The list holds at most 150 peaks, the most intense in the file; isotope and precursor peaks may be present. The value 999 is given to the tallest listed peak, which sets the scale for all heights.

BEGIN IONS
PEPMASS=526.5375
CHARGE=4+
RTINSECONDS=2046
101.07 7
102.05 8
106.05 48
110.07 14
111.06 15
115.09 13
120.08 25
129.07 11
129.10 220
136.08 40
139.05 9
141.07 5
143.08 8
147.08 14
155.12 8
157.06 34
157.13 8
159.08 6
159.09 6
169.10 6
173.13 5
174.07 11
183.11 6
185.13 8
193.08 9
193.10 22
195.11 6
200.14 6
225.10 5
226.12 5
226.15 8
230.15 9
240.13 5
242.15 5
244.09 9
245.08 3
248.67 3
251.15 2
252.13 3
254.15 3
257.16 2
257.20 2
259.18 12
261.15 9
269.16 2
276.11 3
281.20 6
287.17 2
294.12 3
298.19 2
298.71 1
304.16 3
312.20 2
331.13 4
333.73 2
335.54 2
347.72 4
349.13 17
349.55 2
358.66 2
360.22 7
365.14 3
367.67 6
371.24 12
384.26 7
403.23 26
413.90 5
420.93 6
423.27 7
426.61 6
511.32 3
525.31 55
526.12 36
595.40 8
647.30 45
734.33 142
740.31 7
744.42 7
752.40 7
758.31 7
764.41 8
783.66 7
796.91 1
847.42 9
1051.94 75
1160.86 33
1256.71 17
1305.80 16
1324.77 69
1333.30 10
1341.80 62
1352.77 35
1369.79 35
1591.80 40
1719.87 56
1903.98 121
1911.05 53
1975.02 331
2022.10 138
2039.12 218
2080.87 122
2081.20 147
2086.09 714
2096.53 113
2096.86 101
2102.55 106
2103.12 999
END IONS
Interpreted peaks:
y2 304.16
y3 403.23
y5 647.30
y6 734.33
y6^2 367.67
y7 847.42
y13 1591.80
y14 1719.87
y16 1903.98
y17 1975.02
b2 200.14
b4 384.26
b11 1256.71
b12 1369.79
y6-H2O^2 358.66
b2-NH3 183.11
b3-NH3 254.15
b12-CH4SO 1305.80
b12-NH3 1352.77
a12 1341.80
prec 2103.12
immonium Q 101.07
immonium E 102.05
Peptide: KAAIQALRKM(+15.99)ELSDEVRE, 90%
PTMs: oxidation on M10 | Mass error: +2.6 ppm | Cleavages seen: 9 of 17 | Source protein: Apolipoprotein B (APOB, E1BNR0) | Protein's organism: Bos taurus | Residues whose order the peaks leave open: A3-I4, A6-E11, D14-E15, R17-E18

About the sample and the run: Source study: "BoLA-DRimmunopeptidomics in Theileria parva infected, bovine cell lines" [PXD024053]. Sample organism: Bos taurus. The peptides were not produced by a protease digestion step.